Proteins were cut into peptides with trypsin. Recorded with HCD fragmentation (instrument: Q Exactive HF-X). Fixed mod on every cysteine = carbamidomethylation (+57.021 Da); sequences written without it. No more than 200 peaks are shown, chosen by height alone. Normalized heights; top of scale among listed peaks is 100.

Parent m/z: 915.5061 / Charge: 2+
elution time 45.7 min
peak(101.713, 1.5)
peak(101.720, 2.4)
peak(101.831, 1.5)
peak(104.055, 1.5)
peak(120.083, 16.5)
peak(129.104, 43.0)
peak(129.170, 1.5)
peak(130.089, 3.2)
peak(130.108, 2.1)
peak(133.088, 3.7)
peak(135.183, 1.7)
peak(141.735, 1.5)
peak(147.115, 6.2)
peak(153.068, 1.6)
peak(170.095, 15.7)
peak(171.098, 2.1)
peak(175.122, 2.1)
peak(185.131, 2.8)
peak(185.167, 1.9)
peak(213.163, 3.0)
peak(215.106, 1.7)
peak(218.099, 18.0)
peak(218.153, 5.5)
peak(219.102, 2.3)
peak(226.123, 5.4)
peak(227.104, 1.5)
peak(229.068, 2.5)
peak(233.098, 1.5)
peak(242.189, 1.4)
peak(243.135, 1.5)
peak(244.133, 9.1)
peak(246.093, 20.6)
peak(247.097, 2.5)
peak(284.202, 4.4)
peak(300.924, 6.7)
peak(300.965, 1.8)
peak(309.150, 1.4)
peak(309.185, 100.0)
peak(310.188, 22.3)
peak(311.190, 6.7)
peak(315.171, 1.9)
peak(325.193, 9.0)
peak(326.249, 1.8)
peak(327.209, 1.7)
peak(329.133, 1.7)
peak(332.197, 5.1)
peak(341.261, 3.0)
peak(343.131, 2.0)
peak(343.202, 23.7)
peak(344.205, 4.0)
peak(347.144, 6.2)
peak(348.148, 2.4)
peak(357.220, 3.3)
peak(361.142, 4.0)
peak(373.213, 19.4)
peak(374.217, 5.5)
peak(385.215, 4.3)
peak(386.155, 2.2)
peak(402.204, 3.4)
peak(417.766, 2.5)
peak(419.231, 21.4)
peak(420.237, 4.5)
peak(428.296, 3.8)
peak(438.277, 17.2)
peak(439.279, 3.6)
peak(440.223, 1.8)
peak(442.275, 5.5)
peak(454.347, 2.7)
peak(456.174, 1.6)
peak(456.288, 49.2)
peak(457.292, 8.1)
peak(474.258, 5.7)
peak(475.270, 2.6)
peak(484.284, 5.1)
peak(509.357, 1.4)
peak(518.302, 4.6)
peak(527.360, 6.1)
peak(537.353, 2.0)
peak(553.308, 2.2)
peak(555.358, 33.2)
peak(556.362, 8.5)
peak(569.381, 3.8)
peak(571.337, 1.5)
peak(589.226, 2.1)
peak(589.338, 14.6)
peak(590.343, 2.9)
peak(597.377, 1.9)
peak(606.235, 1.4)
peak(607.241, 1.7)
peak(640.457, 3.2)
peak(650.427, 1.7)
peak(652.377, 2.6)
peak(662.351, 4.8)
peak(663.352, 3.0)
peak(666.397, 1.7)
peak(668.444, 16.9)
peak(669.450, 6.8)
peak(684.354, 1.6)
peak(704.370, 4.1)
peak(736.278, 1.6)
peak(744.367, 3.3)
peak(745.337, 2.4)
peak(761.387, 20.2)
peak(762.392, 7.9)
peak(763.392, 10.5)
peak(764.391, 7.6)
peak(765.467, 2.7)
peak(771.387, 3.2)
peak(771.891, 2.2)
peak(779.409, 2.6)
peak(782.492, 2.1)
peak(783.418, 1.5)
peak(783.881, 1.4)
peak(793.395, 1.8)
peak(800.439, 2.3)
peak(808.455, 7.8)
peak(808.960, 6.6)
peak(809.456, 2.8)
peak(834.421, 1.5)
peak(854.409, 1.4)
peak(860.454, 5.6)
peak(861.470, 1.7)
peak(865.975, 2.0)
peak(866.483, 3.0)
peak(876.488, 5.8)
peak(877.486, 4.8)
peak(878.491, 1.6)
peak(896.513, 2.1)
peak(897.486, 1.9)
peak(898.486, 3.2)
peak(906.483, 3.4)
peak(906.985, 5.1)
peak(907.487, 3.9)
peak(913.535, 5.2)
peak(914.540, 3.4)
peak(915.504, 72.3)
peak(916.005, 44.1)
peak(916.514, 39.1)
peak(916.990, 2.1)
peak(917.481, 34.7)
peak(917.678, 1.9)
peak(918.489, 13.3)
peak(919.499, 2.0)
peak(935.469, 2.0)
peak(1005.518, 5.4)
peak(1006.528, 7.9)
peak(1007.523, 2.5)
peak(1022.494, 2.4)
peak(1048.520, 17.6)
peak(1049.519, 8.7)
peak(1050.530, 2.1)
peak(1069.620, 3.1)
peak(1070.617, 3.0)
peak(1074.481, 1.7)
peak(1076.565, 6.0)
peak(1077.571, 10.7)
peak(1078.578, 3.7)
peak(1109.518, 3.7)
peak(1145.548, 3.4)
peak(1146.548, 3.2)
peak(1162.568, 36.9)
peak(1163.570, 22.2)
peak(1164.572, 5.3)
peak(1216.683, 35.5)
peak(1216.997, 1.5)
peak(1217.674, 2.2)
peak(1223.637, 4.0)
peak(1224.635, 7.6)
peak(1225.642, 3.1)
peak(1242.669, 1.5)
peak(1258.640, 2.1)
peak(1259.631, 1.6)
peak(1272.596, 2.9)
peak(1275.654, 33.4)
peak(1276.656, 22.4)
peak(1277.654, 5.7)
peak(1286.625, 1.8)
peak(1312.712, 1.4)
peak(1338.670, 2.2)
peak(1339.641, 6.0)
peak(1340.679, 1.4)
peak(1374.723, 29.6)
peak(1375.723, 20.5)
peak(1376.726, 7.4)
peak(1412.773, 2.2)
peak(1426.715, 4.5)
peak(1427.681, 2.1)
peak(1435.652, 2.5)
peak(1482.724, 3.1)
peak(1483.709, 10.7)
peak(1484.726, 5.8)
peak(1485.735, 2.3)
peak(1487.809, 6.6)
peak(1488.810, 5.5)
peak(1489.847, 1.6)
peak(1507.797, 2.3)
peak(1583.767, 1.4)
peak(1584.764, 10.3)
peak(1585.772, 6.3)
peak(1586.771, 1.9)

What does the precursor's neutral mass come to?
The expression (m/z − 1.00728) × 2 evaluates to 1828.998 Da.

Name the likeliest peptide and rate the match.
VDKIVINMGVGDAVSNAK (prob. 0.99)

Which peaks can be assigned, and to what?
104.055: M immonium, 129.104: y1-H2O, 130.089: y1-NH3, 130.108: y1-H2O 13C, 147.115: y1, 185.167: internal IV-CO, 213.163: internal IV, 215.106: b2, 218.153: y2, 242.189: internal KI, 244.133: internal DK, 315.171: y3-NH3, 325.193: b3-H2O, 326.249: internal IVI, 327.209: internal VIN, 332.197: y3, 341.261: internal KIV, 343.202: b3, 344.205: b3 13C, 357.220: internal DKI, 402.204: y4-NH3, 419.231: y4, 420.237: y4 13C, 428.296: a4, 438.277: b4-H2O, 439.279: b4-H2O 13C, 454.347: internal KIVI, 456.288: b4, 457.292: b4 13C, 518.302: y5, 527.360: a5, 555.358: b5, 556.362: b5 13C, 589.338: y6, 590.343: y6 13C, 650.427: b6-H2O, 668.444: b6, 669.450: b6 13C, 704.370: y7, 744.367: y8-NH3, 761.387: y8, 762.392: y8 13C, 765.467: b7-NH3, 782.492: b7, 808.455: y16^2+, 808.960: y16^2+ 13C, 809.456: y16^2+ 13C2, 860.454: y9, 865.975: y17^2+, 866.483: y17^2+ 13C, 906.985: precursor-NH3^2+, 907.487: precursor-NH3^2+ 13C, 913.535: b8, 914.540: b8 13C, 915.504: precursor^2+, 916.005: precursor^2+ 13C, 916.514: precursor^2+ 13C2, 917.481: y10, 918.489: y10 13C, 919.499: y10 13C2, 1048.520: y11, 1049.519: y11 13C, 1050.530: y11 13C2, 1069.620: b10, 1070.617: b10 13C, 1145.548: y12-NH3, 1146.548: y12-NH3 13C, 1162.568: y12, 1163.570: y12 13C, 1164.572: y12 13C2, 1224.635: b12-NH3, 1225.642: b12-NH3 13C, 1275.654: y13, 1276.656: y13 13C, 1277.654: y13 13C2, 1312.712: b13, 1374.723: y14, 1375.723: y14 13C, 1376.726: y14 13C2, 1487.809: y15, 1488.810: y15 13C
Likely also present: NMTGSDFAEITSTTPEK (2+, m/z 914.93): 246.093: b2, 347.144: b3, 373.213: y3, 763.392: y7, 1005.518: y9, 1076.565: y10, 1223.637: y11, 1482.724: y14, 1583.767: y15